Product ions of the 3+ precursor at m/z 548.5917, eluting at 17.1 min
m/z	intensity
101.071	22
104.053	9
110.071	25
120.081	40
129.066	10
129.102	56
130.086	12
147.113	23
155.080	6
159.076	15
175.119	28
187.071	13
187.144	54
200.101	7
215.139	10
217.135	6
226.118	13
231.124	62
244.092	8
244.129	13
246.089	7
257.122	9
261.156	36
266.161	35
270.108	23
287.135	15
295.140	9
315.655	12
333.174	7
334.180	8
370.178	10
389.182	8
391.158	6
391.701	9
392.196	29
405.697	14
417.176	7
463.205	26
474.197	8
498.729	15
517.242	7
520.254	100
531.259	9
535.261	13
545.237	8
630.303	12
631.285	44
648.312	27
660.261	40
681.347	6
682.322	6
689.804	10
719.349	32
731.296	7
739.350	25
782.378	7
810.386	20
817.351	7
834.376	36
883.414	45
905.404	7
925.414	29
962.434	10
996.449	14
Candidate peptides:
1) KHPGDFGADAQGAMNK [0.99]
Modified residues: none
Precursor error: +0.7 ppm
Share of listed intensity explained: 67%
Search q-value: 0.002
Measured neutral mass: 1642.753 Da
Specificity: one end was not made by the enzyme
What each peak is:
101.07 → imm(Q)
104.05 → imm(M)
110.07 → imm(H)
120.08 → imm(F)
129.07 → internal-GA
129.10 → y1-H2O
130.09 → y1-NH3
147.11 → y1
155.08 → internal-PG
159.08 → internal-AD-CO
187.07 → internal-AD
200.10 → internal-AQ
244.09 → internal-GAD
244.13 → y2-NH3
246.09 → internal-MN
257.12 → internal-AQG
261.16 → y2
266.16 → b2
270.11 → internal-PGD
370.18 → b7++
391.16 → internal-DFGA
392.20 → y3
405.70 → b8++
417.18 → internal-PGDF
474.20 → internal-PGDFG
498.73 → b10++
520.25 → y5
535.26 → b5
545.24 → internal-PGDFGA
631.29 → y6-NH3
648.31 → y6
689.80 → y14++
719.35 → y7
739.35 → b7
810.39 → b8
817.35 → y8-NH3
834.38 → y8
925.41 → b9
962.43 → y10
996.45 → b10

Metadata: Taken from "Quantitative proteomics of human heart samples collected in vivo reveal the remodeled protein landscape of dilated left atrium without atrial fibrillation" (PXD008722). The sample under study is from Homo sapiens. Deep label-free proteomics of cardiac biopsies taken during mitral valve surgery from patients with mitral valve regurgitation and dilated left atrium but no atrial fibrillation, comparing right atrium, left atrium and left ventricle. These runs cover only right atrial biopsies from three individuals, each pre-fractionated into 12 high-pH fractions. Experimental condition: material: right atrium biopsy; clinical group: mitral valve regurgitation; fraction: 1. The proteins were cleaved with trypsin. Note that the data were acquired on Q Exactive with HCD fragmentation.